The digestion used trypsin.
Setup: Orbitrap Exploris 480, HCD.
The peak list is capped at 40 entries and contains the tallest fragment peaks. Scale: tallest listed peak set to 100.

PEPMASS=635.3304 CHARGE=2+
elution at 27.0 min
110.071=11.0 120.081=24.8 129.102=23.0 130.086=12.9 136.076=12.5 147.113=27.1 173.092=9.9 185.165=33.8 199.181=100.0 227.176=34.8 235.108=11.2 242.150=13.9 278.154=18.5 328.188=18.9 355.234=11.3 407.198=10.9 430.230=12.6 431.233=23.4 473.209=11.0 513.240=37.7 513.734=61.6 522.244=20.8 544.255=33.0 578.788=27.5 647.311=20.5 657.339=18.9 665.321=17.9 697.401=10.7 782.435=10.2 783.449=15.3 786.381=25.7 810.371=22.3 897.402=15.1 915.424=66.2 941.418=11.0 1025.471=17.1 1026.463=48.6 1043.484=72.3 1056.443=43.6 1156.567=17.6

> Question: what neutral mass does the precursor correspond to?
1268.646 Da. Working: subtract the proton mass 1.00728 from the m/z, then multiply by 2.

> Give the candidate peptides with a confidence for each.
LLQEEIHEMK
Posterior probability: 0.99

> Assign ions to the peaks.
[(147.113, "y1"), (278.154, "y2"), (407.198, "y3"), (544.255, "y4"), (657.339, "y5"), (786.381, "y6"), (915.424, "y7"), (1043.484, "y8"), (522.244, "y8 2+"), (1156.567, "y9"), (578.788, "y9 2+"), (227.176, "b2"), (355.234, "b3"), (129.102, "y1-H2O"), (130.086, "y1-NH3"), (1025.471, "y8-H2O"), (1026.463, "y8-NH3"), (513.240, "y8-H2O 2+"), (513.734, "y8-NH3 2+"), (199.181, "a2"), (242.150, "LQ internal"), (110.071, "Imm-H")]
Probably co-isolated: LVDMYSAGEQR, charge 2, m/z 634.80; its peaks: b3 328.188, y6 647.311, y7 810.371, y8 941.418, y9 1056.443